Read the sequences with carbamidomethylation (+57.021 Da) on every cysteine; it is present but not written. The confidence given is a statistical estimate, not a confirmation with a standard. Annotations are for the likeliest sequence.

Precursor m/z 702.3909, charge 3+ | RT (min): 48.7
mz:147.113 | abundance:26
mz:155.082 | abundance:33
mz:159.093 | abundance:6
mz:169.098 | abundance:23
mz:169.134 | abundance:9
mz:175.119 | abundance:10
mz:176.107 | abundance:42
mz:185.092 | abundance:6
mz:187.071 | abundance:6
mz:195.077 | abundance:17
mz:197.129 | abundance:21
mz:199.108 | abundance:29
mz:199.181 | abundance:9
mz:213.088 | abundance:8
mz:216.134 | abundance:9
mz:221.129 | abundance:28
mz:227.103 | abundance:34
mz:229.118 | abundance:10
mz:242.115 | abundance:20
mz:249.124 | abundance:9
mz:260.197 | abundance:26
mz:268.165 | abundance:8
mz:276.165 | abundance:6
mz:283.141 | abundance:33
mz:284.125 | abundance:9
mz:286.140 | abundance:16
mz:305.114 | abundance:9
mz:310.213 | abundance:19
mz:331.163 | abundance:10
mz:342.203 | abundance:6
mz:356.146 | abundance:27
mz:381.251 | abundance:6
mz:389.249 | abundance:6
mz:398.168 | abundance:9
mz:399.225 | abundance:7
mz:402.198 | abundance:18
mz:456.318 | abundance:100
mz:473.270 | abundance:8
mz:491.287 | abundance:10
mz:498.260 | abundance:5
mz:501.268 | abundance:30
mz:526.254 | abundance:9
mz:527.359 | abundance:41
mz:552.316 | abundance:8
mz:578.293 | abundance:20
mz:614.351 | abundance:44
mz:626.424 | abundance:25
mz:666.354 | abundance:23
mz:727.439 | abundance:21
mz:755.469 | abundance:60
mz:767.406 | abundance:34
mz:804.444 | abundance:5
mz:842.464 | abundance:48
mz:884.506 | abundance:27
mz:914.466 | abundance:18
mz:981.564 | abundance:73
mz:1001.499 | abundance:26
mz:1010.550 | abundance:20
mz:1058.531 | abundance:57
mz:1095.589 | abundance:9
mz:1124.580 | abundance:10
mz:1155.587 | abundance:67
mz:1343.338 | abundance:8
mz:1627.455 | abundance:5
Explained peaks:
y1: 147.113
y2: 260.197
y4: 456.318
y5: 527.359
y6: 626.424
y7: 755.469
y8: 884.506
y9: 981.564
y9(2+): 491.287
y10: 1095.589
b2: 216.134
b3: 331.163
b4: 402.198
b5: 501.268
b6: 614.351
b7: 727.439
b8: 842.464
b10: 1010.550
b11: 1124.580
b2-NH3: 199.108
b18-H2O(2+): 914.466
a5: 473.270
PA internal: 169.098
PV-CO internal: 169.134
DP-CO internal: 185.092
DA internal: 187.071
PV internal: 197.129
DP internal: 213.088
PE internal: 227.103
ID internal: 229.118
VAP internal: 268.165
PAN internal: 283.141
DPA internal: 284.125
DAV internal: 286.140
PVL internal: 310.213
IID internal: 342.203
PEE internal: 356.146
APVL internal: 381.251
DPAN internal: 398.168
DAVI internal: 399.225
PEEVA internal: 526.254
Putative peptide: SKDAVIIDPANPEEVAPVLK
Confidence: very high, 99%
PTMs: none | Chemical formula: C94H157N23O31 | Intensity explained: 67% | Bond coverage: 16 of 19 | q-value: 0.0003 | From protein: hydroxyacylglutathione hydrolase (SMACR_02597, A0A8S9A722) | Location: 50-69 | Protein's organism: Sordaria macrospora | Precursor neutral mass: 2104.151 Da | Order taken from the database: S1-K2, P9-A10, P17-V18

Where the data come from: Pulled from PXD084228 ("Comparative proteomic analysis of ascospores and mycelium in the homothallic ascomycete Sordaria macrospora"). This sample is of Sordaria macrospora origin. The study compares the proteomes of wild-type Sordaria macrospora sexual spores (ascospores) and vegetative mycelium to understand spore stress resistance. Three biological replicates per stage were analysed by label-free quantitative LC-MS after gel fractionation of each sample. Experimental condition: genotype: wild type; medium: SWG medium. The peptides come from proteins digested with trypsin. The peptide ions were fragmented by HCD; the mass spectrometer was Q Exactive HF.